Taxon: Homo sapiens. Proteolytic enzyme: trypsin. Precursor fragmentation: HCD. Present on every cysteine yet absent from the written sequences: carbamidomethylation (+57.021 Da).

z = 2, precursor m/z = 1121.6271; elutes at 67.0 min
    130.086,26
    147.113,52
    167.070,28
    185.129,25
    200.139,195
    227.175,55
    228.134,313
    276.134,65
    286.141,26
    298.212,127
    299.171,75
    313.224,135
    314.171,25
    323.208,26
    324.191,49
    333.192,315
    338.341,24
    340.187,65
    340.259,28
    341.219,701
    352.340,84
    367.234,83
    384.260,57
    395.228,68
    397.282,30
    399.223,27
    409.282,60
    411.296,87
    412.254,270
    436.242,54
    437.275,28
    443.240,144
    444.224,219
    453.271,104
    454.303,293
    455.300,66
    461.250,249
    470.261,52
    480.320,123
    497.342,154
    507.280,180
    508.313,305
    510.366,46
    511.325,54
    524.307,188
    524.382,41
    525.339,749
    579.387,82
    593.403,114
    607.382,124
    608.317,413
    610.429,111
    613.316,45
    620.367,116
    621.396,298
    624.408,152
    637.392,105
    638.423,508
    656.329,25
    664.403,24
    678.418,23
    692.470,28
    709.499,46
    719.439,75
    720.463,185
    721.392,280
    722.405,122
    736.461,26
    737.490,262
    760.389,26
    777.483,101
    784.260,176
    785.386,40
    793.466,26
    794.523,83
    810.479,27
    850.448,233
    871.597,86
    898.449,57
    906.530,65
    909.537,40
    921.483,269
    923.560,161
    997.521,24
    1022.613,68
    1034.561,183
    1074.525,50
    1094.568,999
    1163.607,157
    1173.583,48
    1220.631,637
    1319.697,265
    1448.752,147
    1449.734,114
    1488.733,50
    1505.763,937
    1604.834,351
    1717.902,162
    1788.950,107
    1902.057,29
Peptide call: NLLLALVGEVGELAELFQWK
Confidence: 99%
Calculated mass: 2241.2409 Da
Error: -0.6 ppm
Order not shown by the fragments: N1-L2, E15-L16
Marked peaks:
- y13, 1505.763
- b5, 525.339
- b3, 341.219
- y10, 1220.631
- b6, 638.423
- y4, 608.317
- y14, 1604.834
- y2, 333.192
- b2, 228.134
- b5-17, 508.313
- b6-17, 621.396
- b4, 454.303
- y7, 921.483
- y11, 1319.697
- b7, 737.490
- y3, 461.250
- y6, 850.448
- y3-17, 444.224
- a2, 200.139
- b7-17, 720.463
- y8, 1034.561
- y15, 1717.902
- b9, 923.560
- y9, 1163.607
- a5, 497.342
- y12, 1448.752
- y3-18, 443.240
- a3, 313.224
- internal LLA, 298.212
- a6, 610.429
- y16, 1788.950
- b8-17, 777.483
- internal LLLA, 411.296
- b10, 1022.613
- b9-17, 906.530
- internal FQ, 276.134
- internal LL, 227.175
- y1, 147.113
- y13-17, 1488.733
- b3-17, 324.191
- a7, 709.499
- internal LALV, 397.282
- b4-17, 437.275
- internal LLL, 340.259
- internal LVGE, 399.223
- y1-17, 130.086
- b3-18, 323.208
- internal VGE, 286.141
- internal ELA, 314.171
- internal LA, 185.129